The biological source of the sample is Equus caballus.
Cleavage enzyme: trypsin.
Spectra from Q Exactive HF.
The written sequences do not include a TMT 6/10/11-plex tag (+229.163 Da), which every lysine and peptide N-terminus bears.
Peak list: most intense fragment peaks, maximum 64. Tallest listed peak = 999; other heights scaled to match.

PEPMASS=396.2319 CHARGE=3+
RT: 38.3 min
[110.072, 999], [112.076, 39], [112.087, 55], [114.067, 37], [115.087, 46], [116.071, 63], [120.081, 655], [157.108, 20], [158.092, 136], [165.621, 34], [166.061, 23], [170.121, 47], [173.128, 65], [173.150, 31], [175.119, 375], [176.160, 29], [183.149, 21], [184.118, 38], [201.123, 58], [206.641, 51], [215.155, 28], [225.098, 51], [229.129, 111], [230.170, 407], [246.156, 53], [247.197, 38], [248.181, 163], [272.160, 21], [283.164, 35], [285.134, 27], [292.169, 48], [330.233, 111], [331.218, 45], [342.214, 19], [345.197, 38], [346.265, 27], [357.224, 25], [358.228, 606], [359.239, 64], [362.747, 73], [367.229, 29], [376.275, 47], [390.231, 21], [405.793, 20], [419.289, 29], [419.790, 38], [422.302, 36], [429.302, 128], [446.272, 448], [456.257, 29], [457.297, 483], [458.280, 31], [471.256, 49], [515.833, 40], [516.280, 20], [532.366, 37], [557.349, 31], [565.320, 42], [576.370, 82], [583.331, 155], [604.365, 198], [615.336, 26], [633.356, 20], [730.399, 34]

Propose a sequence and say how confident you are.
QVFHSLAR [0.99]

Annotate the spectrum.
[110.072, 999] imm H, [112.076, 39] ?, [112.087, 55] imm R-NH3, [114.067, 37] ?, [115.087, 46] ?, [116.071, 63] ?, [120.081, 655] imm F, [157.108, 20] y_1-H2O, [158.092, 136] y_1-NH3, [165.621, 34] ?, [166.061, 23] ?, [170.121, 47] ?, [173.128, 65] internal-SL-CO, [173.150, 31] ?, [175.119, 375] y_1, [176.160, 29] ?, [183.149, 21] ?, [184.118, 38] ?, [201.123, 58] internal-SL, [206.641, 51] ?, [215.155, 28] ?, [225.098, 51] internal-HS, [229.129, 111] y_2-NH3, [230.170, 407] tag ion, [246.156, 53] y_2, [247.197, 38] ?, [248.181, 163] ?, [272.160, 21] internal-SLA, [283.164, 35] y_5-H2O(2+), [285.134, 27] internal-FH, [292.169, 48] y_5(2+), [330.233, 111] a_1, [331.218, 45] ?, [342.214, 19] y_3-NH3, [345.197, 38] ?, [346.265, 27] ?, [357.224, 25] ?, [358.228, 606] b_1, [359.239, 64] y_3, [362.747, 73] ?, [367.229, 29] ?, [376.275, 47] ?, [390.231, 21] prec-H2O(3+), [405.793, 20] ?, [419.289, 29] ?, [419.790, 38] ?, [422.302, 36] ?, [429.302, 128] a_2, [446.272, 448] y_4, [456.257, 29] ?, [457.297, 483] b_2, [458.280, 31] ?, [471.256, 49] ?, [515.833, 40] ?, [516.280, 20] ?, [532.366, 37] ?, [557.349, 31] ?, [565.320, 42] y_5-H2O, [576.370, 82] a_3, [583.331, 155] y_5, [604.365, 198] b_3, [615.336, 26] ?, [633.356, 20] ?, [730.399, 34] y_6

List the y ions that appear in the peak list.
y1, y2, y3, y4, y5 and y6.

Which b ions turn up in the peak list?
b1, b2 and b3.